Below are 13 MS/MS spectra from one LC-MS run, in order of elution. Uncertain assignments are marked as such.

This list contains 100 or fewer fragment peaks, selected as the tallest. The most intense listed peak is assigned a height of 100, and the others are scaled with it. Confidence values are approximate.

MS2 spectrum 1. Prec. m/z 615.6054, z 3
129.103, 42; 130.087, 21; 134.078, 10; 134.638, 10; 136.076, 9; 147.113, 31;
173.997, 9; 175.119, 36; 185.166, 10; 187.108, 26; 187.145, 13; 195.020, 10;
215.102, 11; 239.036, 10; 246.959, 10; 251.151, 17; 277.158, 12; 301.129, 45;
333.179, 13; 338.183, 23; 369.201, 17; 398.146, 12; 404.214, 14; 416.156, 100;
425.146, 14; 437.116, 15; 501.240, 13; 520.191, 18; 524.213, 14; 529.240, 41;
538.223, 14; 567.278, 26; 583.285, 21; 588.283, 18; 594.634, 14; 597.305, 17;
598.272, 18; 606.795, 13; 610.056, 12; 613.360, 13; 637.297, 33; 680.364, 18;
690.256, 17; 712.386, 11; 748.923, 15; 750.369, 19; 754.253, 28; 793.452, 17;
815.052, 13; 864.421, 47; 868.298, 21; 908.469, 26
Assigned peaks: y1 at 175.119, a2 at 187.108, b2 at 215.102, y3 at 369.201, y4 at 520.191, b5 at 524.213, b6 at 637.297, b7 at 750.369, y6 at 754.253, b8 at 864.421, y7 at 868.298
Best match: VDDGHIININSM(ox)C(triox)GHR
Match probability: 0.90
PTMs: oxidation on M12 and trioxidation on C13

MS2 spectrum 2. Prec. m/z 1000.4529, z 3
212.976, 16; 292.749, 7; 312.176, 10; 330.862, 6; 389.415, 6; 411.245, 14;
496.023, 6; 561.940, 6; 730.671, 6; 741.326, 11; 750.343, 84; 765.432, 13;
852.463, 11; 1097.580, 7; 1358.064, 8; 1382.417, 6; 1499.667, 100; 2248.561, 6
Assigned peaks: none made
Best match: no confident match

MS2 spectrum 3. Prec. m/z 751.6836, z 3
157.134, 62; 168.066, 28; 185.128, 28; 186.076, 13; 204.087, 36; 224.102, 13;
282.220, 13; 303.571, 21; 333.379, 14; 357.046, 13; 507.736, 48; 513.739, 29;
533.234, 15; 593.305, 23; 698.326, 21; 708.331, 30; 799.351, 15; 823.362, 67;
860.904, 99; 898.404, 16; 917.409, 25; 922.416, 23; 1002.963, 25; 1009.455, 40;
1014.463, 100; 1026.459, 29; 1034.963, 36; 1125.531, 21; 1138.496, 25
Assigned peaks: a2 at 157.134, b2 at 185.128, b5 at 533.234, y4 at 593.305, y11 2+ at 698.326, y5 at 708.331, y6 at 823.362, y14 2+ at 860.904, y7 at 922.416, y17-CH4SO 2+ at 1002.963, y8 at 1009.455, y17-NH3 2+ at 1026.459, y17 2+ at 1034.963, y9 at 1138.496
Best match: ALSNM(ox)PVEKEESVDDIW(diox)SR
Match probability: 0.85
PTMs: oxidation on M5 and dioxidation on W17

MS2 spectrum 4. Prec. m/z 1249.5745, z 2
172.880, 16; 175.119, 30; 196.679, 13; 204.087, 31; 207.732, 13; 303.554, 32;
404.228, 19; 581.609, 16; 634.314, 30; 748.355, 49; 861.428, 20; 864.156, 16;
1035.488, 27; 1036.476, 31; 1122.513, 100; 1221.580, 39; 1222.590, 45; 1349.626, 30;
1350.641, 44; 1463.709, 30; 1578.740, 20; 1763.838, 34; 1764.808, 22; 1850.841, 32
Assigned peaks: y1 at 175.119, y3 at 404.228, y5 at 634.314, y6 at 748.355, y7 at 861.428, y8 at 1035.488, y9 at 1122.513, y10 at 1221.580, y10 isotope at 1222.590, y11 at 1350.641, y12 at 1463.709, y13 at 1578.740, y15 at 1763.838, y16 at 1850.841
Best match: LAEAM(ox)DSGQDLQ(deam)VSC(pam)LNTEQTR at M+1
Match probability: 0.90
PTMs: oxidation on M5, deamidation on Q12 and propionamide on C15

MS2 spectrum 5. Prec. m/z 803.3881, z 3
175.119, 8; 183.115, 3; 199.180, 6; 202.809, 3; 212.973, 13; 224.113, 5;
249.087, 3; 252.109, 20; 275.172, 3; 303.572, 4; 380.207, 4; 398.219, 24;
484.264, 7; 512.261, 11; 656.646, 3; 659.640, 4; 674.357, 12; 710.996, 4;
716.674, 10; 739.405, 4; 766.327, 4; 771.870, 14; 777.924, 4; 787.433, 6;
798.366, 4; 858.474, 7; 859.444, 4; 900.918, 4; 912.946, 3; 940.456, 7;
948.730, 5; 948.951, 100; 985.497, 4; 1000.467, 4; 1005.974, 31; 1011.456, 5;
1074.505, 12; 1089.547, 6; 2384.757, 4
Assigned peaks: y1 at 175.119, internal HN-CO at 224.113, internal HN at 252.109, b3-H2O at 380.207, b3 at 398.219, a4 at 484.264, b4 at 512.261, y6 at 674.357, y20 3+ at 716.674, y8 at 858.474, y18 2+ at 948.951, y19 2+ at 1005.974, y20 2+ at 1074.505, y10 at 1089.547
Best match: FLHNPAADQGFVGC(pam)ALGSNIQR with a sodium ion in place of a proton (+21.982 Da) (unlocalised)
Match probability: 0.40

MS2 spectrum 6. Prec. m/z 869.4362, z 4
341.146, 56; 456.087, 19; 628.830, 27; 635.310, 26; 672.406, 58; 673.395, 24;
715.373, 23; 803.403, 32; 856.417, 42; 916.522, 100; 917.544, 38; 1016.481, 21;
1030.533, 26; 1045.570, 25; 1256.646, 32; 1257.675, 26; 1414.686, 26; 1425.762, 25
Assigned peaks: internal PDQ at 341.146, y11 2+ at 628.830, internal PPPNQT at 635.310, y6 at 672.406, b8 at 856.417, y8 at 916.522, b19-NH3 2+ at 1016.481, y11 at 1256.646, b13 at 1414.686
Best match: AANKENLDPSNLM(ox)PPPNQTPAPDQPFPLSTVR at M+2
Match probability: 0.50
Other candidates: AANKENLDPSNLM(ox)PPPN(deam)QTPAPDQPFPLSTVR at M+1 (0.05)
A deamidated peptide is hard to tell from a heavier isotope of the unmodified one.

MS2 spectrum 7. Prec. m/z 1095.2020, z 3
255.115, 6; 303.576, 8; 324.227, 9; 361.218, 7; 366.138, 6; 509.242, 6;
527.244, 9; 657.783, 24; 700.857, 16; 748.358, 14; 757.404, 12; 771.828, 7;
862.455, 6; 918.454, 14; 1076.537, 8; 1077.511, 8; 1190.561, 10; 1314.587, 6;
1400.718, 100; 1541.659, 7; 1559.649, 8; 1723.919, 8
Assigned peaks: internal PLL at 324.227, y3 at 361.218, b6-H2O at 509.242, b6 at 527.244, y14 2+ at 700.857, y7 at 748.358, y15 2+ at 757.404, y17 2+ at 862.455, y9 at 918.454, y11 at 1076.537, y12 at 1190.561, b14 at 1314.587, y14 at 1400.718, b17-H2O at 1541.659, b17 at 1559.649, y17 at 1723.919
Best match: SPGSPTPSMSADQAASSPLLPLNSAGLSQGDVSR at M+1
Match probability: 0.90
PTMs: none

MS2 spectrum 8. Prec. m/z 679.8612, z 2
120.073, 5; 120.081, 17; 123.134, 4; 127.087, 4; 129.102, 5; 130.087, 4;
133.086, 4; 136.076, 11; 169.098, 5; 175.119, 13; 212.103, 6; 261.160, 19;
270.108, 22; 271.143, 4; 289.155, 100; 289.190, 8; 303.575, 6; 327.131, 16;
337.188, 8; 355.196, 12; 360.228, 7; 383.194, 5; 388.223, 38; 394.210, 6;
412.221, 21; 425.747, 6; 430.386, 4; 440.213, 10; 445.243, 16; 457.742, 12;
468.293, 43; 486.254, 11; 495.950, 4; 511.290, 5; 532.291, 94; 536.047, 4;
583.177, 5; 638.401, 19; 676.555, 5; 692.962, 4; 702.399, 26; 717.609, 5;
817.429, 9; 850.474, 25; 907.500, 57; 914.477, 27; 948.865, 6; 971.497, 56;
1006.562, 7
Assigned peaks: imm. F at 120.081, y1 at 175.119, a2 at 261.160, internal GPD at 270.108, b2-H2O at 271.143, b2 at 289.155, internal GPDG at 327.131, a3 at 360.228, internal PDGI at 383.194, b3 at 388.223, b4 at 445.243, y8 2+ at 457.742, y4-CH4SO at 468.293, y9 2+ at 486.254, y4 at 532.291, y6-CH4SO at 638.401, y6 at 702.399, y7 at 817.429, y8-CH4SO at 850.474, y9-CH4SO at 907.500, y8 at 914.477, y9 at 971.497, y10-CH4SO at 1006.562
Best match: (fo)-FLVGPDGIPIM(ox)R
Match probability: 0.85
PTMs: formylation on the N-terminus and oxidation on M11

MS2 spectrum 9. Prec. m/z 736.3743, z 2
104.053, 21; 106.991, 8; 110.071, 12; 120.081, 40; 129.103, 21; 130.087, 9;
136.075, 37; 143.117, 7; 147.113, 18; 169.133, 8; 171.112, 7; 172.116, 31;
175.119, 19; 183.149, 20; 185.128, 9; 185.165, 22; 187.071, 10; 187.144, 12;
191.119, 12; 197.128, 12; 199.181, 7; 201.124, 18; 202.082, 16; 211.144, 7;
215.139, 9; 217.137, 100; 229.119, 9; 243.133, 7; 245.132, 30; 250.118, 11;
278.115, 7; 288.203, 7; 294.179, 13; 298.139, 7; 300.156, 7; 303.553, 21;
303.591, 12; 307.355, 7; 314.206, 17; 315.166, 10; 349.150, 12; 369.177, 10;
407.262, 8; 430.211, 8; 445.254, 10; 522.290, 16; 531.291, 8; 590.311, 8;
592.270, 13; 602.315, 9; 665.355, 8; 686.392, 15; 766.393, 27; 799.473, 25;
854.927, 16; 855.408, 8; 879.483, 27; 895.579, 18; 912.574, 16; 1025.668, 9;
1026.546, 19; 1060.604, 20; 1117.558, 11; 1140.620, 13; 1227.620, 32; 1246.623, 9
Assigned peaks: imm. M at 104.053, imm. F at 120.081, y1-H2O at 129.103, y1-NH3 at 130.087, y1 at 147.113, a2 at 217.137, b2 at 245.132, y2 at 294.179, internal LSN at 315.166, internal SNF at 349.150, y3 at 407.262, y4 at 522.290, y5 at 665.355, y6 at 766.393, y7 at 879.483, y8 at 1026.546, y10 at 1227.620
Best match: MLSNFLTE(me)DLFK
Match probability: 0.90
PTMs: methylation on E8

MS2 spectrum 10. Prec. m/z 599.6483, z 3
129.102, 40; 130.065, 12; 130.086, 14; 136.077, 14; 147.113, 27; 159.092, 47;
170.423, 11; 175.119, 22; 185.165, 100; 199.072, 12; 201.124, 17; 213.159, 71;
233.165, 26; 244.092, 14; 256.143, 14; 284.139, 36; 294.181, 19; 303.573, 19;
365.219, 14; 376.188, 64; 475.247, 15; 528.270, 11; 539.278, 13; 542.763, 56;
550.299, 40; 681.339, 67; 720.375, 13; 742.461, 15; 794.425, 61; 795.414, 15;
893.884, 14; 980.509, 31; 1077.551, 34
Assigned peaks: y1-H2O at 129.102, y1-NH3 at 130.086, y1 at 147.113, imm. W at 159.092, a2 at 185.165, b2 at 213.159, internal PW-CO at 256.143, internal PW at 284.139, y2 at 294.181, y3 at 365.219, internal IFD at 376.188, y9 2+ at 539.278, y5 at 550.299, y6 at 681.339, y7 at 794.425, y8 at 980.509, y9 at 1077.551
Best match: IVIFDMPWIMNAAFK at M+1
Match probability: 0.99
PTMs: none

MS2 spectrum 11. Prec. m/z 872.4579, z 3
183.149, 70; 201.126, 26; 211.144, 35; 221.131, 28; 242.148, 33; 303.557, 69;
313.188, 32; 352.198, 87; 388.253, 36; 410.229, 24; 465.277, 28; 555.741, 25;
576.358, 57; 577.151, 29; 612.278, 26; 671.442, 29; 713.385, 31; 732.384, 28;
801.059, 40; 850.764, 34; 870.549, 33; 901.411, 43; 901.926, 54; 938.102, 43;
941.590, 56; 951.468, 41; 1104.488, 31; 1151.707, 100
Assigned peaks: b2 at 201.126, internal ALG at 242.148, internal LAQ at 313.188, y3 at 388.253, y11 2+ at 576.358, y6 at 671.442, y8 at 870.549, y9 at 941.590, y11 at 1151.707
Best match: SLGN(deam)EQWEFALGMPLAQAVAILQK
Match probability: 0.50
Other candidates: SLGNEQWEFALGMPLAQAVAILQK at M+1 (0.25); SLGNEQ(deam)WEFALGMPLAQAVAILQK (0.15)
A deamidated peptide is hard to tell from a heavier isotope of the unmodified one.

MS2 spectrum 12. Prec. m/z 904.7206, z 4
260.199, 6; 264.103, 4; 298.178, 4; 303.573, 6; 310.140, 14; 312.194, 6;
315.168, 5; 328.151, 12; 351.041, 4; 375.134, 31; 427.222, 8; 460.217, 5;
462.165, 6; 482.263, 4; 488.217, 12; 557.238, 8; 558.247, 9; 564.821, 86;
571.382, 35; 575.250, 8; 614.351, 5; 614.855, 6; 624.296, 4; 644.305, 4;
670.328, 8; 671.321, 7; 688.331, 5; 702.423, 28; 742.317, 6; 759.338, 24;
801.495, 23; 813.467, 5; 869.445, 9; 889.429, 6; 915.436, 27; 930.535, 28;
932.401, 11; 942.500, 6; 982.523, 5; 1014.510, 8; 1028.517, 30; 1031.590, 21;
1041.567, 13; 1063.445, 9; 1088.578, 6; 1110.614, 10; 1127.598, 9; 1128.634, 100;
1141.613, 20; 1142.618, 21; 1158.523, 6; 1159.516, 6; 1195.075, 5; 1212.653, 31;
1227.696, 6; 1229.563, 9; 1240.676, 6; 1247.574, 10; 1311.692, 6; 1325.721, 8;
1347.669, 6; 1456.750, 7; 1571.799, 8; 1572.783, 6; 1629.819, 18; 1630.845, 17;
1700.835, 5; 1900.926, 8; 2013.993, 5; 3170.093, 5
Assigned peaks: y2 at 260.199, internal PSL at 298.178, internal PTE-H2O at 310.140, internal PTI at 312.194, internal PTE at 328.151, b3 at 375.134, internal VPTE at 427.222, internal TNMD at 462.165, b4 at 488.217, b5-H2O at 557.238, y10 2+ at 564.821, y5 at 571.382, b5 at 575.250, y11 2+ at 614.351, y11 2+ isotope at 614.855, internal PSLTNM at 644.305, b6-H2O at 670.328, b6 at 688.331, y6 at 702.423, y7 at 801.495, y8 at 930.535, b8 at 932.401, y9 at 1031.590, b9 at 1063.445, y10-H2O at 1110.614, y10 at 1128.634, b10-H2O at 1158.523, b10-NH3 at 1159.516, y11 at 1227.696, b11-H2O at 1229.563, b11 at 1247.574, y12-NH3 at 1325.721, y13-NH3 at 1456.750, b14 at 1629.819
Best match: MDQLSLEDMLAILRPSLTNMDVPTEVMPTIIK at M+1
Match probability: 0.85
Other candidates: MDQLSLEDMLAILRPSLTN(deam)MDVPTEVMPTIIK (0.10)
A deamidated peptide is hard to tell from a heavier isotope of the unmodified one.
PTMs: none

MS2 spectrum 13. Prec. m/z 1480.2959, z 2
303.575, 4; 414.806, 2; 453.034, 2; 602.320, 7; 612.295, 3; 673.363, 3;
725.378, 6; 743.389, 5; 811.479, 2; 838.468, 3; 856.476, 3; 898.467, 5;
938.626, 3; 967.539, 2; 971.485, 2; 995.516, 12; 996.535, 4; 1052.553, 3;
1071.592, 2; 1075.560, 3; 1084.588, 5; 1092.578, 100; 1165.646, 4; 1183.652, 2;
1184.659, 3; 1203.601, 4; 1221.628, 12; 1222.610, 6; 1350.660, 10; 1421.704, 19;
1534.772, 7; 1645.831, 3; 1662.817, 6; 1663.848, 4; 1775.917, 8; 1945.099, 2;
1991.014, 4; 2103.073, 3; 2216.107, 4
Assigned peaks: y5 at 602.320, b7-H2O at 612.295, y6 at 673.363, b8-H2O at 725.378, b8 at 743.389, b9-H2O at 838.468, b9 at 856.476, y8 at 898.467, y9 at 995.516, y10-NH3 at 1075.560, b11 at 1084.588, y10 at 1092.578, b12-H2O at 1165.646, b12 at 1183.652, b12 isotope at 1184.659, y11-H2O at 1203.601, y11 at 1221.628, y12 at 1350.660, y13 at 1421.704, y14 at 1534.772, y15-NH3 at 1645.831, y15 at 1662.817, y16 at 1775.917, y19 at 2103.073
Best match: LLGSDGSLLLDVLQLAEEPPPQAGQELR at M+1
Match probability: 0.99
PTMs: none

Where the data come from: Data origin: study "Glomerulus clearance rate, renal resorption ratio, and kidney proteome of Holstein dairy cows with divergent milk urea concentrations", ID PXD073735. The sample was sourced from Bos taurus. Sample conditions: strain: German Holstein; material: kidney cortex and medulla; medium: total mixed ration, 15% crude protein. The proteins were cleaved with trypsin. The spectra were recorded on Q Exactive HF.